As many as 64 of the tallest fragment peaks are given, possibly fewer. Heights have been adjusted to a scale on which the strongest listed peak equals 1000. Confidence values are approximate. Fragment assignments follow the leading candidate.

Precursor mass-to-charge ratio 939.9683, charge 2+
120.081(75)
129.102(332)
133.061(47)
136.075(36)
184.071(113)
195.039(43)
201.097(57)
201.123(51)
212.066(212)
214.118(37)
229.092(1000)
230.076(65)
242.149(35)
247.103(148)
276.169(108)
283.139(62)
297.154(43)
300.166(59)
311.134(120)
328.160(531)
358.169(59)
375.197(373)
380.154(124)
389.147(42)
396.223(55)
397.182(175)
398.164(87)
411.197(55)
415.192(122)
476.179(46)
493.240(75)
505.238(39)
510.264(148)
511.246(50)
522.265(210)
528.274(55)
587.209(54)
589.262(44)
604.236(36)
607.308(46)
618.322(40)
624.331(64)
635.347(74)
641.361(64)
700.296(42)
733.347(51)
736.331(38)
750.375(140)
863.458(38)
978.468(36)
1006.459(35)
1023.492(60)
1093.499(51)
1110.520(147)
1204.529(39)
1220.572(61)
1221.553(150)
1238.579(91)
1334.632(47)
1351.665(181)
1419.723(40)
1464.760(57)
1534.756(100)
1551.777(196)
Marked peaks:
y(1) +N 133.061
y(2) +N 247.103
y(3) +K 375.197
y(4) +F 522.265
y(5) +L 635.347
y(6) +D 750.375
y(7) +I 863.458
y(8) +C(cam) 1023.492
y(9) +S 1110.520
y(10) +Q 1238.579
y(11) +L 1351.665
y(13) +SL 1551.777
b(2) +NN 229.092
b(3) +V 328.160
b(4) +S 415.192
b(5) +L 528.274
b(6) +L 641.361
y(2)-NH3 230.076
y(3)-NH3 358.169
y(4)-NH3 505.238
y(5)-NH3 618.322
y(6)-NH3 733.347
y(8)-NH3 1006.459
y(9)-NH3 1093.499
y(10)-H2O 1220.572
y(10)-NH3 1221.553
y(11)-NH3 1334.632
y(13)-NH3 1534.756
b(2)-NH3 212.066
b(3)-NH3 311.134
b(4)-H2O 397.182
b(4)-NH3 398.164
b(5)-H2O 510.264
b(5)-NH3 511.246
b(6)-NH3 624.331
a(2) 201.097
a(3) 300.166
SL internal 201.123
NV internal 214.118
LQ internal 242.149
FK internal 276.169
C(cam)ID internal 389.147
SC(cam)ID internal 476.179
immonium F 120.081
Likeliest peptide: NNVSLLQSC(cam)IDLFKNN
Probability correct: 0.99
Alternatives: n/a
Mods: carbamidomethylation on C9
Formula: C80H131N23O27S
Matched intensity: 80%
Bonds covered: 14 of 15
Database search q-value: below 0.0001
Neutral mass: 1877.922 Da

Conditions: Species sampled: Homo sapiens. Sample details: strain: HEK293T; material: cells, streptavidin pull-down of biotinylated proteins; treatment: biotin; dose: 500 µM biotin; time: 3 h biotin labelling; medium: DMEM with 10% fetal bovine serum. Digest: trypsin. How were the spectra acquired? On LTQ Orbitrap Velos, using HCD.